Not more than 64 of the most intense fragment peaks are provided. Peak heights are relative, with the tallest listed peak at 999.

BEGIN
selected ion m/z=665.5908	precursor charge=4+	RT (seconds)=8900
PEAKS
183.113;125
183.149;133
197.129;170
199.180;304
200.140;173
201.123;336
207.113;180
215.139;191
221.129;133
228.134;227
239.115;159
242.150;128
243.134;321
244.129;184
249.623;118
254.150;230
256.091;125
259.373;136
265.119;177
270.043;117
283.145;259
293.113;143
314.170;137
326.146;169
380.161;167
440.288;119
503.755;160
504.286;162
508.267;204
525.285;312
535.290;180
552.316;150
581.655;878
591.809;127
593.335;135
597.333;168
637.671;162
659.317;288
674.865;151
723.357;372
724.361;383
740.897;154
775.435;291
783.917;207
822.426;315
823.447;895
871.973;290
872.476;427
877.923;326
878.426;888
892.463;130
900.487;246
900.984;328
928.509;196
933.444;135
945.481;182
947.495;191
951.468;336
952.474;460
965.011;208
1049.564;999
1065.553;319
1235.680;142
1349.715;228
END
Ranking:
  GIYSFYEGPPTVNGKPGVHHLFSR: 90%
PTMs: none | Chemical formula: C124H179N33O33 | Calculated monoisotopic mass: 2658.3343 Da | Precursor error: -0.1 ppm | Cleavages seen: 6 of 23 | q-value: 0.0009 | Taxon: Chlorobaculum tepidum
Assigned peaks:
internal PGV 254.15
y4-H2O 504.29
y9^2 525.29
y16^3 581.66
internal PTVNGK 597.33
y12^2 674.87
y15^2 823.45
y16^2 871.97
y16^2 13C 872.48
y17^2 900.49
y17^2 13C 900.98
y18^2 965.01
y9 1049.56
Another precursor seems to contribute: VTSIDKANVLEVSQFWR, charge 3, m/z 664.69; its peaks: b2 201.12, y3 508.27, y5 723.36, y6 822.43, b9 928.51, y7 951.47

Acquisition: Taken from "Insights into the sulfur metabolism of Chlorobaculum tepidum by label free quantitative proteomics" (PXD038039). Sampled organism(s): Chlorobaculum tepidum TLS. The sample: material: whole cell lysate; time: 40 hours post incubation. The peptides result from digestion with trypsin. The technique used to fragment the peptides was HCD.